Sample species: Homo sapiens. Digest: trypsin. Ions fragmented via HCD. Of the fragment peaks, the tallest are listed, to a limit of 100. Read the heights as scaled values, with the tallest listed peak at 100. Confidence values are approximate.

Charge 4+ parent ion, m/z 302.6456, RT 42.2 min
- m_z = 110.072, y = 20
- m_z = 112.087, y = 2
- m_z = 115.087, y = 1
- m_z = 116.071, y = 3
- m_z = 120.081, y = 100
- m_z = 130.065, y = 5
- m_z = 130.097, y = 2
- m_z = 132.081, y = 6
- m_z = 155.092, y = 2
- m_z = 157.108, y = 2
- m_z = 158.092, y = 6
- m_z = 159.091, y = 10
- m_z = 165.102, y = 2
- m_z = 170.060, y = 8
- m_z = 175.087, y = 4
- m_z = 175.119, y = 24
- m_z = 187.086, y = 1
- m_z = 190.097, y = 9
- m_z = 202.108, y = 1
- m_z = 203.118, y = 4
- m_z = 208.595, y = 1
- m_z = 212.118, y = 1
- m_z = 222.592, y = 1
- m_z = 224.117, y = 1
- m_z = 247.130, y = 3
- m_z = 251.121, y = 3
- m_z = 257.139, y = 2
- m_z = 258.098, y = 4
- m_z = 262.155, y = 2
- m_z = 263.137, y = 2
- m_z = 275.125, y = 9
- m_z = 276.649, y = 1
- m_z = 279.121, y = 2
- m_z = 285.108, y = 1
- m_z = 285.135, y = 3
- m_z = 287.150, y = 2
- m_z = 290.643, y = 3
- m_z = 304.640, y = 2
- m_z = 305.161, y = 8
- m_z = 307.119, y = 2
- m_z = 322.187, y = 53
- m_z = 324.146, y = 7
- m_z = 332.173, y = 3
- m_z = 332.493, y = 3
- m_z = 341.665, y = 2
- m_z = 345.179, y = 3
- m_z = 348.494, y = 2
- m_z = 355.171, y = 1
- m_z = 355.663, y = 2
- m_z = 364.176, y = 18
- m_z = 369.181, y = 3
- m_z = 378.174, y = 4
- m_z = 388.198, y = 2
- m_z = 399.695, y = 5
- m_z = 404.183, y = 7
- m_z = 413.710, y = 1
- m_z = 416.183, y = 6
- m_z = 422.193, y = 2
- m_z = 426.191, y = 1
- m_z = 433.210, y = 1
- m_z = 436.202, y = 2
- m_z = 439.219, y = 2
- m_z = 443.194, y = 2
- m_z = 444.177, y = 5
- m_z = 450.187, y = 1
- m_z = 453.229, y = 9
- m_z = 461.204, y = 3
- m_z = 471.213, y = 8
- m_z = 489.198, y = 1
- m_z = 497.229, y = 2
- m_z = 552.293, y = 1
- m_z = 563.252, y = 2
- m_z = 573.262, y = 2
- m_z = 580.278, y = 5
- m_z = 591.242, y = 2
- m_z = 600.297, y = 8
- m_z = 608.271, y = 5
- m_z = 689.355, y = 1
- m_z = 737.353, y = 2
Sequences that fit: {"FWHHFMFR": 0.99}
Formula: C61H74N16O9S; Precursor error: -1.0 ppm; Intensity explained: 67%; Bond coverage: 5 of 7; From protein: Cerberus (CER1, O95813); Species: Homo sapiens; Residues the ladder does not order: F1-H3
Peak labels: 110.072 is imm(H); 112.087 is imm(R-NH3); 120.081 is imm(F); 157.108 is y1-H2O+; 158.092 is y1-NH3+; 159.091 is imm(W); 175.119 is y1+; 247.130 is int HH-CO; 257.139 is int HF-CO; 275.125 is int HH; 285.135 is int HF; 304.640 is b4++; 305.161 is y2-NH3+; 322.187 is y2+; 324.146 is int WH; 369.181 is y5++; 378.174 is b5++; 422.193 is int HHF; 436.202 is y3-NH3+; 453.229 is y3+; 461.204 is int WHH; 471.213 is b3+; 580.278 is a4+; 600.297 is y4+; 608.271 is b4+; 737.353 is y5+